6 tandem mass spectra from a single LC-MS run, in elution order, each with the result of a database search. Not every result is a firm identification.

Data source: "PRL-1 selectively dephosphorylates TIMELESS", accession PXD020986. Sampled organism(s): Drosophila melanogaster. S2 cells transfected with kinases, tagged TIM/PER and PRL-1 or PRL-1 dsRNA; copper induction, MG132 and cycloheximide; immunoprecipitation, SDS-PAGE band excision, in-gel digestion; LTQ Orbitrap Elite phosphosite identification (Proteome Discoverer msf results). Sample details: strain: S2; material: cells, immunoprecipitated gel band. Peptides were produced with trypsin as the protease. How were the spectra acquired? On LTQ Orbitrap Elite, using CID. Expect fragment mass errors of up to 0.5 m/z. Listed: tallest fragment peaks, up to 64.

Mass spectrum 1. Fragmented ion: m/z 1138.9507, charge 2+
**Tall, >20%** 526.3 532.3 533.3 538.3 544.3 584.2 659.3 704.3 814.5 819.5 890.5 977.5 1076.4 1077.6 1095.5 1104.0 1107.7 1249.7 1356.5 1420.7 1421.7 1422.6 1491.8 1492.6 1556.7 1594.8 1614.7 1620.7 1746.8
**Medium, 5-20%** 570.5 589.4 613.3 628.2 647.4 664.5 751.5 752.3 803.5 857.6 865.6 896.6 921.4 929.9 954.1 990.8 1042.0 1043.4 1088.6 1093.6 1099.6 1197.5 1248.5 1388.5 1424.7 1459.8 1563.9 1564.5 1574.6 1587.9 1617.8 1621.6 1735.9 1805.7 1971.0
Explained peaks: y5 at 532.3, y6 +N[+0.9840] at 647.4, y7 +G at 704.3, y8 +D at 819.5, y9 +A at 890.5, y10 +W at 1076.4, y12 +GD at 1248.5, y14 +GD at 1420.7, y15 +A at 1491.8, y19 at 1805.7, y20^2+ +T at 954.1, b10 at 857.6, b6-17 at 526.3, b11-18 at 896.6, b17-17 at 1556.7
Peptide call: AANNTADGAAGDGDWADGN[+0.9840]GNADR - 70%; AANNTADGAAGDGDWADGNGN[+0.9840]ADR - 15%
Observed mass: 2275.887 Da

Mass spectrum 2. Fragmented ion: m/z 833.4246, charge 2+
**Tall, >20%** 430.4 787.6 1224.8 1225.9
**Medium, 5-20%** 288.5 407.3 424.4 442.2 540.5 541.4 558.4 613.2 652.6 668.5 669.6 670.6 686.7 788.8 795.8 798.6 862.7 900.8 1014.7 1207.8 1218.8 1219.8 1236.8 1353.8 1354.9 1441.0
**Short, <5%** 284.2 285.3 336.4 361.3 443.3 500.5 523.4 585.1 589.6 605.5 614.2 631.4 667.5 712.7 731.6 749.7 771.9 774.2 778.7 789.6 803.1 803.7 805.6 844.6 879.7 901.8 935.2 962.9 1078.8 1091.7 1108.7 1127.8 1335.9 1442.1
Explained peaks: y4 at 430.4, y5 +Q at 558.4, y6 +Q at 686.7, y7 +T at 787.6, y8 +L at 900.8, y9 +N at 1014.7, y10 +L at 1127.8, y11 +P at 1224.8, y11^2+ at 613.2, y12 +E at 1353.8, y13 +S at 1441.0, b5 at 442.2, b7 +PL at 652.6, b9 +NL at 879.7, b11 +TQ at 1108.7, b12 +Q at 1236.8, y5-18 at 540.5, y5-17 at 541.4, y11-17 at 1207.8, y12-18 at 1335.9, b5-18 at 424.4, b9-17 at 862.7, b11-17 at 1091.7, b12-18 at 1218.8, b12-17 at 1219.8, b5 isotope at 443.3, y7 isotope at 788.8, y8 isotope at 901.8, y11 isotope at 1225.9, y13 isotope at 1442.1
Peptide call: GPASEPLNLTQQPADK - 99%
Mods: none | Elemental formula: C71H116N20O26 | Error: -1.4 ppm | Matched intensity: 74% | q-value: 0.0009 | Observed mass: 1664.835 Da

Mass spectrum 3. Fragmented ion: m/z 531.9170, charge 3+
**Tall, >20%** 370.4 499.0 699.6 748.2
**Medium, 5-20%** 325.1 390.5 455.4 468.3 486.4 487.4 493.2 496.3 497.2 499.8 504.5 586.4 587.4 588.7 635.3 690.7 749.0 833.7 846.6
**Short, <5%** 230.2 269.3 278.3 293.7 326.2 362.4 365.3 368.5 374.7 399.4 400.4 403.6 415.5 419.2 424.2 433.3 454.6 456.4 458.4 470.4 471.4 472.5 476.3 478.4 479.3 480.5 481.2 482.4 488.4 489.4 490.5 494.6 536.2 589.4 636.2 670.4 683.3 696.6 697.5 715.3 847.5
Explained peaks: y5 at 586.4, y12^2+ at 699.6, y13^2+ +P at 748.2, y13^3+ at 499.0, b6 at 635.3, y13-18^3+ at 493.2, b6 isotope at 636.2
Peptide call: VPEGDHIMEPVAYH - 99%
Mods: none | Elemental formula: C71H104N18O22S | Error: -0.1 ppm | Matched intensity: 38% | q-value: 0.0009 | Observed mass: 1592.729 Da

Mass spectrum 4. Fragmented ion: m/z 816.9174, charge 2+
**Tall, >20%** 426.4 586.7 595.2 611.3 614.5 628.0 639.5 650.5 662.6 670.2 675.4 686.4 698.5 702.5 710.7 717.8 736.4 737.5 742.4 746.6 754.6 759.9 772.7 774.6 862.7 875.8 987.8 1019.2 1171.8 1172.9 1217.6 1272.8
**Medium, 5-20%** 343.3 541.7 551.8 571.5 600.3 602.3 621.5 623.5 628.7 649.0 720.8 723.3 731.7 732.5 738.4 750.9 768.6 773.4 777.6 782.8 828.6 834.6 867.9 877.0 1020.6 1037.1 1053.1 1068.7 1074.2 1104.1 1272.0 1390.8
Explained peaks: y9 at 987.8, y11 +PS at 1171.8, y11^2+ at 586.7, y12 +T at 1272.8, y3 or b4-18 at 343.3, y11 isotope at 1172.9
Peptide call: AMASTPSPSEIFAVPK - 35%
Observed mass: 1631.820 Da

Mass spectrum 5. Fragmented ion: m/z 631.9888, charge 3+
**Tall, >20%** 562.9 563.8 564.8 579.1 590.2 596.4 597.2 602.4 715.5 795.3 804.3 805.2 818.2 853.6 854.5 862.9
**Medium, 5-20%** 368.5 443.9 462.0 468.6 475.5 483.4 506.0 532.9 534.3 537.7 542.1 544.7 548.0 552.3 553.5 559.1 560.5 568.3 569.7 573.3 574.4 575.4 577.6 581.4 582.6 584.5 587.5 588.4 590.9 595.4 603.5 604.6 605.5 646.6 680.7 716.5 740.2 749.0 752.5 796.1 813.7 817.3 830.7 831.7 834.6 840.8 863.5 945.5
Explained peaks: y5 at 602.4, y6 +I at 715.5, y7 +D at 830.7, y8 +D at 945.5, y12^2+ at 680.7, y13^2+ +H at 749.0, y15^2+ +VQ at 862.9, b8 at 834.6, b9^2+ +D at 475.5, b10^2+ +D at 532.9, b15^2+ at 818.2, y10^2+ or b11-18^2+ at 581.4, y5 isotope at 603.5, y6 isotope at 716.5, y7 isotope at 831.7
Peptide call: GLVQHTPTDDDIS[+27.9949]NLLK - 85%
Mods: formylation on S13 | Elemental formula: C81H132N22O30 | Error: -1.8 ppm | Matched intensity: 32% | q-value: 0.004 | Observed mass: 1892.945 Da

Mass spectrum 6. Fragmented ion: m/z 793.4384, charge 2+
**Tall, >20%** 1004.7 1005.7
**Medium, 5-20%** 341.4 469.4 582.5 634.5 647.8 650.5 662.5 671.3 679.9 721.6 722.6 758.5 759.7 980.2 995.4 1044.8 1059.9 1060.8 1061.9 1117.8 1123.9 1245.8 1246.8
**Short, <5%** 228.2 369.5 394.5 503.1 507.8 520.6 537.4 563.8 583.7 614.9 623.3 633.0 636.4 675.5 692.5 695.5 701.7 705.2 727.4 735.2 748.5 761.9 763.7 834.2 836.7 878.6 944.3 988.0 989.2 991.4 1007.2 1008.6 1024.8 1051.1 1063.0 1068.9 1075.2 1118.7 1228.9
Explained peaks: y6 at 650.5, y7 +A at 721.6, y8 +D at 836.7, y10 +PA at 1004.7, y11 +L at 1117.8, y12 +Q at 1245.8, b3 +[+57.0215]-LGI at 341.4, b4 +Q at 469.4, b5 +L at 582.5, b6-17 at 662.5, b5 isotope at 583.7, y10 isotope at 1005.7, y11 isotope at 1118.7, y12 isotope at 1246.8
Peptide call: [+57.0215]-LGIQLPADAGSIFAR - 75%
Observed mass: 1584.862 Da